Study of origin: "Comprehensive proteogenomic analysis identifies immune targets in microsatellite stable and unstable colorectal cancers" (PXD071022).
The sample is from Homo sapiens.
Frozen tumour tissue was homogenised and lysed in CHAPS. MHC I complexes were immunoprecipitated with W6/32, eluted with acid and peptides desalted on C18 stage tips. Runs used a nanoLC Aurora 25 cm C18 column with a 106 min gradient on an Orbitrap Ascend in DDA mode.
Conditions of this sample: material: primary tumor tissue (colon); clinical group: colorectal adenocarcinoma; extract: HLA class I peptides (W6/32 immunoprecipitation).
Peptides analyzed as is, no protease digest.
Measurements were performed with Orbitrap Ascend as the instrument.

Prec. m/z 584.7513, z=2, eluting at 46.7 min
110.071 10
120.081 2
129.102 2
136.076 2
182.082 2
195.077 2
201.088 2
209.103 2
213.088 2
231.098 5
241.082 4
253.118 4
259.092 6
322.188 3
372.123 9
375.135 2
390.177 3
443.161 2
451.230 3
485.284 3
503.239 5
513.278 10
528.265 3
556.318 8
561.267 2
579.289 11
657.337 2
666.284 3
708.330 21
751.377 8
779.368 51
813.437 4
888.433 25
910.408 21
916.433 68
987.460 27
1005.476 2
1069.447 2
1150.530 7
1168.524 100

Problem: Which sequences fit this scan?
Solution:
1. EEMAEQERF - 99%

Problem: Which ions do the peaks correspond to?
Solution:
mz,ion
120.081,immonium F
231.098,a2
241.082,b2-18
259.092,b2
322.188,y2
372.123,b3-18
443.161,b4-18
451.230,y3
579.289,y4
708.330,y5
779.368,y6
910.408,y7

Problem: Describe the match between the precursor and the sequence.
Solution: Error +1.2 ppm vs. calculated m/z 584.7506.

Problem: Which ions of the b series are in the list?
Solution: b2.